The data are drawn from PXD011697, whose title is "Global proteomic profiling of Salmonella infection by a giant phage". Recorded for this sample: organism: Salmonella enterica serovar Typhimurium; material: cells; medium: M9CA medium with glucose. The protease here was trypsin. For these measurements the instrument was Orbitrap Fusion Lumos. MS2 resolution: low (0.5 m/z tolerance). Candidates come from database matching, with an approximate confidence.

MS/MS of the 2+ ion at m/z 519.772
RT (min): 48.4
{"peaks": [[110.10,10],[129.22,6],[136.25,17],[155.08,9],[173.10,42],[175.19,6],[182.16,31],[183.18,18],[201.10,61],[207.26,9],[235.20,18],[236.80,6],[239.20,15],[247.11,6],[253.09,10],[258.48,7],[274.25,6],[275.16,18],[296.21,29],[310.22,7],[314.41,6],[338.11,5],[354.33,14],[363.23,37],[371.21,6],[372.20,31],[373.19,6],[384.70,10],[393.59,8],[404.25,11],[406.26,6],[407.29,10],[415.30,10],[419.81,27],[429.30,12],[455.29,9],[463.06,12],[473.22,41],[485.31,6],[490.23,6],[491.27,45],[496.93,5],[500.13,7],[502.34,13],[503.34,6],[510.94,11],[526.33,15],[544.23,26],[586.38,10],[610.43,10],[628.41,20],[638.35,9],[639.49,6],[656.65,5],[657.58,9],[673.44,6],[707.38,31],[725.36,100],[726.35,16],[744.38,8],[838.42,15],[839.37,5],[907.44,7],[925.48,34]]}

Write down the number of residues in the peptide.
Length: 9 residues.

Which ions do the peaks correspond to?
725.36	y6
201.10	b2
491.27	y4
173.10	a2
363.23	y6++
925.48	y8
182.16	y1
296.21	b3-H2O
419.81	y7++
628.41	y5
235.20	y2-H2O
136.25	imm Y
726.35	y6 isotope
838.42	y7
354.33	y3 or y6-H2O++
429.30	b8++
510.94	parent-H2O++
253.09	y2
110.10	imm H
907.44	y8-H2O
839.37	y7 isotope

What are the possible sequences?
LSLPHHTAY
How sure: 0.99

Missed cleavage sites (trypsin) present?
There are none.

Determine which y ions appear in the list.
y1, y2, y4, y5, y6, y7 and y8.

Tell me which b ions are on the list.
b2 and b8.